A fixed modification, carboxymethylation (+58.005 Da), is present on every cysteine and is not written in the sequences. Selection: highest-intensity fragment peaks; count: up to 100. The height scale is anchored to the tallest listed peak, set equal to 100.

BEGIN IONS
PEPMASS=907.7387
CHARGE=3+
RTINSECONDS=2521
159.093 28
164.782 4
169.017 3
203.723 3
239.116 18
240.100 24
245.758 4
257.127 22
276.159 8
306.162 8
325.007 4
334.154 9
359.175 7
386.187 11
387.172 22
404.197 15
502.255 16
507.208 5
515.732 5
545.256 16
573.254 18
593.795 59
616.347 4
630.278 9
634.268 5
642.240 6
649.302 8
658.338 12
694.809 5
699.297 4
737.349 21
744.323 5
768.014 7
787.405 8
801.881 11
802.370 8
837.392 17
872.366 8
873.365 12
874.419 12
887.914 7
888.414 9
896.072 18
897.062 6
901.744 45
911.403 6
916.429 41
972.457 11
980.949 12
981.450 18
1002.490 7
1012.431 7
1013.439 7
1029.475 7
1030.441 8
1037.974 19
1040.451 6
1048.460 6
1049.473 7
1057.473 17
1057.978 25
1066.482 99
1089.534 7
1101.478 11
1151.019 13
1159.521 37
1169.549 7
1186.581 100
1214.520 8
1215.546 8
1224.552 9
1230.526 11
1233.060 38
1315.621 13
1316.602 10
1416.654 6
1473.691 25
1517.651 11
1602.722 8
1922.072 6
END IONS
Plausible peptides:
1. QQFWGNEGTAEGTEPSQSERPEEK | secure
Mods: none
Share of listed intensity explained: 82%
Bonds covered: 18 of 23
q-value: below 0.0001
Measured neutral mass: 2720.194 Da
Residues whose order the peaks leave open: Q17-S18, E19-R20, P21-E22, E23-K24
Peak labels: [(159.093, "Imm-W"), (239.116, "b2-H2O"), (240.100, "b2-NH3"), (257.127, "b2"), (276.159, "y2"), (386.187, "b3-H2O"), (387.172, "b3-NH3"), (404.197, "b3"), (502.255, "y4"), (573.254, "b4-NH3"), (593.795, "y10^2+"), (630.278, "b5-NH3"), (649.302, "y11-H2O^2+"), (737.349, "y13^2+"), (744.323, "b6-NH3"), (787.405, "y6"), (801.881, "y14^2+"), (837.392, "y15^2+"), (872.366, "b7-H2O"), (873.365, "b7-NH3"), (887.914, "y16^2+"), (888.414, "y16^2+ iso1"), (901.744, "precursor-H2O^3+"), (916.429, "y17^2+"), (980.949, "y18^2+"), (981.450, "y18^2+ iso1"), (1002.490, "y8"), (1029.475, "y19-NH3^2+"), (1030.441, "b9-H2O"), (1037.974, "y19^2+"), (1048.460, "b9"), (1049.473, "b9 iso1"), (1057.473, "y20-H2O^2+"), (1057.978, "y20-NH3^2+"), (1066.482, "y20^2+"), (1089.534, "y9"), (1101.478, "b10-H2O"), (1151.019, "y21-NH3^2+"), (1159.521, "y21^2+"), (1169.549, "y10-NH3"), (1186.581, "y10"), (1214.520, "b22-H2O^2+"), (1224.552, "y22-NH3^2+"), (1230.526, "b11-H2O"), (1233.060, "y22^2+"), (1315.621, "y11"), (1416.654, "y12"), (1473.691, "y13"), (1517.651, "b14-H2O"), (1602.722, "y14")]

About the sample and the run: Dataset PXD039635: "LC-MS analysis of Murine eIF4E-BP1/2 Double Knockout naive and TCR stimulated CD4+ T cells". The sample was taken from Mus musculus. Recorded for this sample: material: CD4+ T cells. The digest was prepared with trypsin. Run on Orbitrap Fusion.